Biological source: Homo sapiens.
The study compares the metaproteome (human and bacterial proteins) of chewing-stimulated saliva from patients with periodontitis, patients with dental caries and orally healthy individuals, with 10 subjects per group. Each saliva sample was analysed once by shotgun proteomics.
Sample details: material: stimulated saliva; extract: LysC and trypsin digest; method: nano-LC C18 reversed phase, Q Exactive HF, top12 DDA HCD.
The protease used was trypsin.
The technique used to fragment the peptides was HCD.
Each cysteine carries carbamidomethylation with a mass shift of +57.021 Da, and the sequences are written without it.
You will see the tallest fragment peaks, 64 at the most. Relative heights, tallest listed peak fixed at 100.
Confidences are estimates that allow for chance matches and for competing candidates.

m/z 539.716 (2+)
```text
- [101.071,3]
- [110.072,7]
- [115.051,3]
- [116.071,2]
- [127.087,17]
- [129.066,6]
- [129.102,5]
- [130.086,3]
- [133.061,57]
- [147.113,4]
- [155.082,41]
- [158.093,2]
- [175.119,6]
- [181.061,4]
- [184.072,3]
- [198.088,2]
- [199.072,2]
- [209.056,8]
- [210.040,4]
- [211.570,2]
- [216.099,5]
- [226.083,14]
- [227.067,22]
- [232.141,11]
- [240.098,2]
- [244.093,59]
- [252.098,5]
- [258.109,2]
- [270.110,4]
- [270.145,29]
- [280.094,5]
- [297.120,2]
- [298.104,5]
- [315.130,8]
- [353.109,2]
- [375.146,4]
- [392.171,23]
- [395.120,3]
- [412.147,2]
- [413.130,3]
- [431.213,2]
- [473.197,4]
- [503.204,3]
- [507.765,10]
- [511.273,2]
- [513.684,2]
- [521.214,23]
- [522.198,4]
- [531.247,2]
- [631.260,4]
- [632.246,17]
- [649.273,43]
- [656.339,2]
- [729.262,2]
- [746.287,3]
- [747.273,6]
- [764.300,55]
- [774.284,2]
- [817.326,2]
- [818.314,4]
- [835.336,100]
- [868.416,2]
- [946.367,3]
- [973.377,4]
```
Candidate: DQADQECGR
Confidence in the match: confident
Mods: only the fixed ones
Source protein: Envoplakin (EVPL, Q92817)
Residues: 1586-1594
Precursor neutral mass: 1077.417 Da
Annotated peaks:
y1	175.119
y2	232.141
y3	392.171
y4	521.214
y5	649.273
y6	764.300
y7	835.336
b2	244.093
b3	315.130
y1-NH3	158.093
y3-NH3	375.146
y4-H2O	503.204
y5-H2O	631.260
y5-NH3	632.246
y6-H2O	746.287
y6-NH3	747.273
y7-H2O	817.326
y7-NH3	818.314
y8-NH3	946.367
y8-H2O 2+	473.197
b2-H2O	226.083
b2-NH3	227.067
b3-H2O	297.120
b3-NH3	298.104
b4-H2O	412.147
b4-NH3	413.130
a2	216.099
internal QE-H2O	240.098
internal QE	258.109
imm. Q	101.071